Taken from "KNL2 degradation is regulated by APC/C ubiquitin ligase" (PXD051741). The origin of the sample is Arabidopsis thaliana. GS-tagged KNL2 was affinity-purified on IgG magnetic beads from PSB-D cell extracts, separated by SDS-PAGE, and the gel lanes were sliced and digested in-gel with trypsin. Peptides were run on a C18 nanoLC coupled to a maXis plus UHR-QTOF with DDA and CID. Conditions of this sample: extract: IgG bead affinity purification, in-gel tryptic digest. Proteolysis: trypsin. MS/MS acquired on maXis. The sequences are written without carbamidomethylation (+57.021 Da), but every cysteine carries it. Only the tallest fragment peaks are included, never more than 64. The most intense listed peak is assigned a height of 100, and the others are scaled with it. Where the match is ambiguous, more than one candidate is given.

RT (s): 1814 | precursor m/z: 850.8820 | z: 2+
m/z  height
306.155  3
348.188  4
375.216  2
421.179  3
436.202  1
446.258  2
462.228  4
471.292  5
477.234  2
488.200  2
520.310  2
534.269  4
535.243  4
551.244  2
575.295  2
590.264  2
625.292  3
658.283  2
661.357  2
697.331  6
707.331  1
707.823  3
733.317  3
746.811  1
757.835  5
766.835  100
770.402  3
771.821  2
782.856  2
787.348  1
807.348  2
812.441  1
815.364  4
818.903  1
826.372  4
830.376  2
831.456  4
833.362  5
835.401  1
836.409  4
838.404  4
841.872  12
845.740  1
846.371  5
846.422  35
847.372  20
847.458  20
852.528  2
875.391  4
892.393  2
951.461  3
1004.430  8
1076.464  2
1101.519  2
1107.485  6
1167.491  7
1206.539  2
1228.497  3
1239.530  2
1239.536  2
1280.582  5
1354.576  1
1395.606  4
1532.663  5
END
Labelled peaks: y3 348.188, y4 462.228, y5 625.292, y7 875.391, y8 1004.430, y9 1167.491, y10 1280.582, y11 1395.606, y12 1532.663, y12++ 766.835, y13++ 815.364, b3 306.155, b4 421.179, b5 534.269, b6 697.331, b7 826.372, b9 1076.464, b10 1239.530, y12-H2O++ 757.835, p-H2O++ 841.872
Peptide call: APHDLYESYYNSNK (confident, 99%)
Mods: none
Molecular formula: C76H105N19O26
Monoisotopic mass: 1699.7478 Da
Precursor mass error: +1.0 ppm
Observed mass: 1699.749 Da